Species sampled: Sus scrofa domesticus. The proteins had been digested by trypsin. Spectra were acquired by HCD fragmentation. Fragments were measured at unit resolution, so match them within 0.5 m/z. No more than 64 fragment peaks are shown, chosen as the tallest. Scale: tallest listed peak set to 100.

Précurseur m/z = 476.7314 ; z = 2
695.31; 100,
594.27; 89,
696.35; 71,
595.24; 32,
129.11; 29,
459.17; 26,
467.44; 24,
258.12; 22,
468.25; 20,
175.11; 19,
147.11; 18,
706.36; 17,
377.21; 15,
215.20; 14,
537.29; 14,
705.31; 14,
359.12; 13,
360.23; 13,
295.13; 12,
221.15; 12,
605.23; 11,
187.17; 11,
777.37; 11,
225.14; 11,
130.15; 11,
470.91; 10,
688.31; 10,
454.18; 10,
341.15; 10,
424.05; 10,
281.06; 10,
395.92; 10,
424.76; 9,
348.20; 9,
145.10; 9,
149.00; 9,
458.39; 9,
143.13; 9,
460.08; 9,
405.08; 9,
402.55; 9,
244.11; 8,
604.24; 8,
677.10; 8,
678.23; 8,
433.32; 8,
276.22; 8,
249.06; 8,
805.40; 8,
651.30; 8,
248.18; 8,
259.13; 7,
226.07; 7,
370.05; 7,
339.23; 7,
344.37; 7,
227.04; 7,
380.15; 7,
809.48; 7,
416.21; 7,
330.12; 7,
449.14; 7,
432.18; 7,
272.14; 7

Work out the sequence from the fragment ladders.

The uncharged mass of the precursor at m/z 476.7314 (2+) is 951.448 Da.

Beginning at water plus a proton (19.018), read the y ions from the C-terminus:
y1 175.11: +156.09 = R
y2 276.22: +101.11 = T
y3 377.21: +100.99 = T
y4 537.29: +160.08 = C(+57.02)
y5 594.27: +56.98 = G
y6 695.31: +101.04 = T
Difference between MH+ and the last y ion: 257.15 = a mass that would fit A + W, or C(+57.02) + P, or E + K/Q, or R + T

The b ladder begins at 1.007 (a proton) and is read from the N-terminus:
b2 145.10: +144.09 = a mass that would fit G + S
b3 258.12: +113.02 = L/I
b4 359.12: +101.00 = T
b5 416.21: +57.09 = G

Together the steps give <gap 144.09>LTGC(cam)TTR, with each open stretch written as its mass. L is written for L/I.

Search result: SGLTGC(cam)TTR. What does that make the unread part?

The gap of 144.09 is SG, calculated 144.053.
Peptide mass: 951.444 Da (calculated).

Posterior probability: 99%
Fragment annotation:
- b2, 145.10
- y1, 175.11
- b3, 258.12
- y2, 276.22
- b4-H2O, 341.15
- y6++, 348.20
- b4, 359.12
- y3, 377.21
- b5, 416.21
- y8++, 433.32
- y4, 537.29
- y5, 594.27
- y5 iso1, 595.24
- y6, 695.31